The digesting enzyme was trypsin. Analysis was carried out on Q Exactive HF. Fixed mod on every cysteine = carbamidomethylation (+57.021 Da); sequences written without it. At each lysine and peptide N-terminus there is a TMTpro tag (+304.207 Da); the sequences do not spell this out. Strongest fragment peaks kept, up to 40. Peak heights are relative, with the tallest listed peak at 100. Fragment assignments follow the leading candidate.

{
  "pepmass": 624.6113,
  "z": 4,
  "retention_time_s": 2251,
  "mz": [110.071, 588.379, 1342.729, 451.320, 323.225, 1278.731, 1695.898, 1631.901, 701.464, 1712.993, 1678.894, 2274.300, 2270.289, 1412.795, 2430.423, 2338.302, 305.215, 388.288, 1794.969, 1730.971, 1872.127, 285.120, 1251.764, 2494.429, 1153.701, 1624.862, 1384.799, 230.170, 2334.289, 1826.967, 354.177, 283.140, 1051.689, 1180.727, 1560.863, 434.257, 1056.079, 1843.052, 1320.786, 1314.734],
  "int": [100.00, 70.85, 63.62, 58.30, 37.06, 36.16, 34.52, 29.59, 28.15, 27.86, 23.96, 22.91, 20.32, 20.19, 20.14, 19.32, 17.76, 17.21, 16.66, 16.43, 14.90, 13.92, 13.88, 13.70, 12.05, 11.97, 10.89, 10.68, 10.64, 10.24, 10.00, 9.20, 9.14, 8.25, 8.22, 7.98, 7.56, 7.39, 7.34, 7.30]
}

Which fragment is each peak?
mz,ion
110.071,Imm-H
283.140,internal-PAN
305.215,intact tag
354.177,internal-PANA
434.257,b1
451.320,y1
588.379,y2
701.464,y3
1153.701,y8
1278.731,b7-CH4SO
1314.734,a7
1342.729,b7
1560.863,b10-CH4SO
1624.862,b10
1631.901,b11-CH4SO
1695.898,b11
1730.971,b12-CH4SO
1794.969,b12

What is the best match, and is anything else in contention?
ESM[Oxidation]AGNKPANAVLHK - firm

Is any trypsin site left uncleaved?
Zero missed sites.

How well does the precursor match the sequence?
Theoretical m/z 624.6110; mass error +0.5 ppm.

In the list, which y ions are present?
y1, y2, y3 and y8.

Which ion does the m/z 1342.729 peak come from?
The ion observed at m/z 1342.729 is b7. It represents the first 7 residues (ESMAGNK), charge 1+.